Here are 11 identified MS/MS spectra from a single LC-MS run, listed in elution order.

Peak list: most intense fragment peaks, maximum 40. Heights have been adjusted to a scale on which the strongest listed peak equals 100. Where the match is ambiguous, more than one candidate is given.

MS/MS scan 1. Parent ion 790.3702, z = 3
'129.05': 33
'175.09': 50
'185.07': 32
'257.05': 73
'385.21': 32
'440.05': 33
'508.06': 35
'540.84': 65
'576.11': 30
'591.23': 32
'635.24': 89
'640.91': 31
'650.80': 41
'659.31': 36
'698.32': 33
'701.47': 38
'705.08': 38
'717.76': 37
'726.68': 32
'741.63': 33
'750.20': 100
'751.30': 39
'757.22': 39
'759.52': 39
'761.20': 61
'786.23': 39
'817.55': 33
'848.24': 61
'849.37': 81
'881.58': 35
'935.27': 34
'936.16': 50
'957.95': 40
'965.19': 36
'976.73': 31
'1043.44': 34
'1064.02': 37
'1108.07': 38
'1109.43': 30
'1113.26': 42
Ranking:
1. YHQTQQQTTTTTTVDGQTSSR (0.90)
Identified fragments: y1 175.09, y6 635.24, y7 750.20, y7 M+1 751.30, b13²⁺ 761.20, b6 786.23, y8 849.37

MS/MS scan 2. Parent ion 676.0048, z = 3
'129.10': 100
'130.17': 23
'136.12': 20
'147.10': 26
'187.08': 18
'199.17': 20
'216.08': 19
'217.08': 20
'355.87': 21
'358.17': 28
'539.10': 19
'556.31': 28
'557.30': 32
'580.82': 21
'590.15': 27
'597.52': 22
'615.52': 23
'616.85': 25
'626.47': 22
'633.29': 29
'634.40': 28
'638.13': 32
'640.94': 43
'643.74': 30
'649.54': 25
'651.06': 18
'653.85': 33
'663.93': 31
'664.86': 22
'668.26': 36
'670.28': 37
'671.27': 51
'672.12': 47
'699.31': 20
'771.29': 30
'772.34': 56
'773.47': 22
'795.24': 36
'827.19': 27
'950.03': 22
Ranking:
1. KPEEPTLSEEDSKPTPNK (0.90)
Identified fragments: y1-H2O 129.10, y1 147.10, y3 358.17, y5 556.31, b15³⁺ 557.30, y17³⁺ 633.29, parent-H2O³⁺ 670.28, y7 771.29, y14²⁺ 772.34

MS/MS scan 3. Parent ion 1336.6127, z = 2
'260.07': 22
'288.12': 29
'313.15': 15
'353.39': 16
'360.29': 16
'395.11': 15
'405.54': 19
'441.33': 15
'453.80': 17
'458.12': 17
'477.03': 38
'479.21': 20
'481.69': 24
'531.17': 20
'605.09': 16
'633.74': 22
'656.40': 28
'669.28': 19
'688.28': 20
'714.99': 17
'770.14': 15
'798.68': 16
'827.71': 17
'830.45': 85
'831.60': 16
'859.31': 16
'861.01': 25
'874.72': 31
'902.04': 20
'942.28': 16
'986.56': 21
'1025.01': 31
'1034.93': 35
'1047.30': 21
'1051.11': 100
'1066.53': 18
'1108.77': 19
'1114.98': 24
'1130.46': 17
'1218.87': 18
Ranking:
1. SVTAVDGNEQLYHQQGDPQQSNEK (0.90)
Identified fragments: a3 260.07, b3 288.12, b5 458.12, y4 477.03, y5 605.09, y7 830.45, y7 M+1 831.60, b19²⁺ 1034.93, y10 1130.46

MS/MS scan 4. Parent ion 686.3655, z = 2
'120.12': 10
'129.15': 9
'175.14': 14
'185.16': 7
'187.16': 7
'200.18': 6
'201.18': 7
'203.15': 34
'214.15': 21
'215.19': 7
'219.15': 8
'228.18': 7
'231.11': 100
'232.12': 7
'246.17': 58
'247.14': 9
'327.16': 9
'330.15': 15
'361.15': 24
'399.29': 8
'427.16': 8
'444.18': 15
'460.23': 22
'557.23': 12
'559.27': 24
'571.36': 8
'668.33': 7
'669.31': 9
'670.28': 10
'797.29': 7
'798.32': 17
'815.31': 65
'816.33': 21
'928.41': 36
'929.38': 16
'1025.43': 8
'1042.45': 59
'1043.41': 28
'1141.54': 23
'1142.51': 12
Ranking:
1. TEVNLQQVVDAR (0.99)
Identified fragments: y1 175.14, a2 203.15, y2-H2O 228.18, b2 231.11, y2 246.17, b3 330.15, y3 361.15, y7-H2O²⁺ 399.29, b4-NH3 427.16, b4 444.18, y4 460.23, b5 557.23, y5 559.27, y10²⁺ 571.36, b6-NH3 668.33, y6-H2O 669.31, y6-NH3 670.28, y7-H2O 797.29, y7-NH3 798.32, y7 815.31, y7 M+1 816.33, y8 928.41, y8 M+1 929.38, y9-NH3 1025.43, y9 1042.45, y9 M+1 1043.41, y10 1141.54, y10 M+1 1142.51

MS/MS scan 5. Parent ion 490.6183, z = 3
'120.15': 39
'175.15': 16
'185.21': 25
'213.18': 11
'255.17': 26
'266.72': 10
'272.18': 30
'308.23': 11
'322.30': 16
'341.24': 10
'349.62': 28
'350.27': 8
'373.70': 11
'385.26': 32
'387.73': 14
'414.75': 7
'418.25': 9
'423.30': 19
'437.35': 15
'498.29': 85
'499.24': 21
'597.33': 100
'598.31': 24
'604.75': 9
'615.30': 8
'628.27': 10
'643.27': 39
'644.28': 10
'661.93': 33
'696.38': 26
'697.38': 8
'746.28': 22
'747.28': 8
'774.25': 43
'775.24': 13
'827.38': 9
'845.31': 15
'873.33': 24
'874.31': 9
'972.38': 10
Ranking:
1. FNRPQMVVLLPR (0.99)
Identified fragments: imm. F 120.15, y1 175.15, y2-NH3 255.17, y2 272.18, b5²⁺ 322.30, y3 385.26, b6²⁺ 387.73, y7²⁺ 414.75, b3 418.25, b7²⁺ 437.35, y4 498.29, y4 M+1 499.24, y5 597.33, y5 M+1 598.31, y10²⁺ 604.75, a5 615.30, b5 643.27, b5 M+1 644.28, y11²⁺ 661.93, y6 696.38, y6 M+1 697.38, b6 774.25, b6 M+1 775.24, y7 827.38, b7 873.33, b7 M+1 874.31, b8 972.38

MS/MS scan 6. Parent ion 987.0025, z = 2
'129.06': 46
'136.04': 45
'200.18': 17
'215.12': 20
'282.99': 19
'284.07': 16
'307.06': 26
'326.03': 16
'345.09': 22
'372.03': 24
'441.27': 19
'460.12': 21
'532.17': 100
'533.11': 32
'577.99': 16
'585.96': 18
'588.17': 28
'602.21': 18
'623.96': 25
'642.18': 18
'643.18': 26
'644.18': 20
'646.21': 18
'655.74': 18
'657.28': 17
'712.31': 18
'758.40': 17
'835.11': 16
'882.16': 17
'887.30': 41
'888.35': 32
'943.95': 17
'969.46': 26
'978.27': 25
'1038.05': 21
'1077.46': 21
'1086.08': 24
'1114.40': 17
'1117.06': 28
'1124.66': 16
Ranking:
1. ATQAC(cam)LLTNLGAVQPQC(cam)K (0.90)
Identified fragments: y1-H2O 129.06, b3-H2O 282.99, y2 307.06, b4 372.03, y4 532.17, y4 M+1 533.11, y5-H2O 642.18, y5-NH3 643.18, b7 758.40, y8 887.30, y10 1114.40

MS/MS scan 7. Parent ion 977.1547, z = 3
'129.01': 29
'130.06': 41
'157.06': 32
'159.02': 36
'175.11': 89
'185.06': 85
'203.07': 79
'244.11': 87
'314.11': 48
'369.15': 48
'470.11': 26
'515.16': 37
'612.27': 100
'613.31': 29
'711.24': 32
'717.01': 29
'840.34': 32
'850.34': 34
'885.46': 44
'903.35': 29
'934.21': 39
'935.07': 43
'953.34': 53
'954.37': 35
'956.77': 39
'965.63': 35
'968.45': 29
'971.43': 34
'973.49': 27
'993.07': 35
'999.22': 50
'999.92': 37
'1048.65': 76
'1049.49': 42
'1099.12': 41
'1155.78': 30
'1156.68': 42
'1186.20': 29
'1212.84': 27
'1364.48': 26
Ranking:
1. TTESSNDVVEVATEGKETVLEVPAAEPK (0.90)
Identified fragments: y1-H2O 129.01, y1-NH3 130.06, a2 175.11, b2-H2O 185.06, b2 203.07, y2 244.11, b3-H2O 314.11, y5 515.16, y6 612.27, y6 M+1 613.31, y7 711.24, y8 840.34, y17²⁺ 885.46, y18²⁺ 934.21, y9 953.34, y9 M+1 954.37, parent-H2O³⁺ 971.43, y19²⁺ 999.22, y20²⁺ 1048.65, y22²⁺ 1155.78, y23²⁺ 1212.84, y26²⁺ 1364.48

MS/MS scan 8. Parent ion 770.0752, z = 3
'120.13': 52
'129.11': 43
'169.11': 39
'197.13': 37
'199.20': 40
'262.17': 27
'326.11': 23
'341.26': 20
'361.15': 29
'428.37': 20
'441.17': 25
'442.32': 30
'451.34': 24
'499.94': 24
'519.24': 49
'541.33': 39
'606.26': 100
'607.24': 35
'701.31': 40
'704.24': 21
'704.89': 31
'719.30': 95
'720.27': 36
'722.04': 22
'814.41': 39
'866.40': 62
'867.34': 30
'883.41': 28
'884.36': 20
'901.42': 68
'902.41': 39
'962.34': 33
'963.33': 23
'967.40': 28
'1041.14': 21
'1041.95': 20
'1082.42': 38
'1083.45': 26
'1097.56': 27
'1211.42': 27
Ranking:
1. KVISLC(cam)ISPVEDTFLSGSLDK (0.99)
Identified fragments: imm. F 120.13, y1-H2O 129.11, y2 262.17, b3 341.26, b4 428.37, b8²⁺ 451.34, b9²⁺ 499.94, y5 519.24, b5 541.33, y6 606.26, y6 M+1 607.24, b6 701.31, y13²⁺ 704.24, y7 719.30, y7 M+1 720.27, b13²⁺ 722.04, b7 814.41, y8 866.40, y8 M+1 867.34, b8-H2O 883.41, b8 901.42, b8 M+1 902.41, y9 967.40, y19²⁺ 1041.14, y10 1082.42, y10 M+1 1083.45, b10 1097.56, y11 1211.42

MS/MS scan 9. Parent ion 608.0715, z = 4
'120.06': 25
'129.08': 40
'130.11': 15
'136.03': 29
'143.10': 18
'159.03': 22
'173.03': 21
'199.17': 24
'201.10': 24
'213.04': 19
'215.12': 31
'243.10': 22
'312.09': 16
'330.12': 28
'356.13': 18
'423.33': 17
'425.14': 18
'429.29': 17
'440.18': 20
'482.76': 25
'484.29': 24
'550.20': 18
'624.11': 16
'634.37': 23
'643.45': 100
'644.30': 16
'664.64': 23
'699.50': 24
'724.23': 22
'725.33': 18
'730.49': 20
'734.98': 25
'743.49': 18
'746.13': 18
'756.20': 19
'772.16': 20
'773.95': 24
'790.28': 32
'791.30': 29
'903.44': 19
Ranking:
1. DGATLQMGIGSIPDAVLAALHNHK (0.90)
Identified fragments: y1-H2O 129.08, b2 173.03, y12³⁺ 429.29, b5-H2O 440.18, y12²⁺ 643.45, y14²⁺ 743.49, b8-H2O 756.20, y15²⁺ or y23³⁺ 772.16, y7 790.28, y8 903.44

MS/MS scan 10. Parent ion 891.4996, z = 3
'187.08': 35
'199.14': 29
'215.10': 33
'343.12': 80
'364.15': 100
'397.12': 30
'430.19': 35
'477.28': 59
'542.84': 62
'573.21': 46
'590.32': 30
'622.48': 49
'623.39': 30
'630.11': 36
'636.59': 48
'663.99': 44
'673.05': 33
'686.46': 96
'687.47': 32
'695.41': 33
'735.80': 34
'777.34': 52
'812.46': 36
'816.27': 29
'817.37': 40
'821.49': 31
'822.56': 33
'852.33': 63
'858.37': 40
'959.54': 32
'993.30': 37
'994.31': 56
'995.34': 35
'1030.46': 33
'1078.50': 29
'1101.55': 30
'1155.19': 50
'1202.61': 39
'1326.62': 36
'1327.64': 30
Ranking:
1. IIHLLNDQHMGVVTAATSLIDALVK (0.99)
Identified fragments: a2 199.14, b3 364.15, y4 430.19, b4 477.28, b9²⁺ 542.84, b5 590.32, b12²⁺ 686.46, b13²⁺ 735.80, y23³⁺ 816.27, y8 858.37, y9 959.54, y10 1030.46, y11 1101.55, y22²⁺ 1155.19, y12 1202.61

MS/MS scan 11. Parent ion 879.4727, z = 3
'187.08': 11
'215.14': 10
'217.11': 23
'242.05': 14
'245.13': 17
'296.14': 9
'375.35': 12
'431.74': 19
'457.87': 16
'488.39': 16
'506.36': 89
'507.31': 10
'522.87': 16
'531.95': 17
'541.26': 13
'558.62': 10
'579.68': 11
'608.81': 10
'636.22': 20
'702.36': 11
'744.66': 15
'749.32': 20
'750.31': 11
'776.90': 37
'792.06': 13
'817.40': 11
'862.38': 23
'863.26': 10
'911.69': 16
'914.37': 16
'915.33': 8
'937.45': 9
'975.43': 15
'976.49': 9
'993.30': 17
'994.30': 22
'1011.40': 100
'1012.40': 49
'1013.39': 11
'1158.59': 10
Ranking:
1. MLPPDVQVILLSATM(ox)PPDVLEVSR (0.90)
Identified fragments: a2 217.11, y8²⁺ 457.87, y9²⁺ 506.36, y10²⁺ 579.68, y6 702.36, y7 817.40, b8-H2O or b16²⁺ 862.38, y8 914.37, y8 M+1 915.33, b9-H2O 975.43, b9-H2O M+1 976.49, b9 or y9-H2O 993.30, y9 1011.40, y9 M+1 1012.40, y10 1158.59

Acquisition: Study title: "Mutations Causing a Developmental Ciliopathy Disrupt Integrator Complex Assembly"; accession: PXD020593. Species listed for the study: Drosophila melanogaster and Homo sapiens. Sample details: strain: S2. Digest: trypsin. These spectra were measured on Orbitrap Fusion. MS2 resolution: low (0.5 m/z tolerance).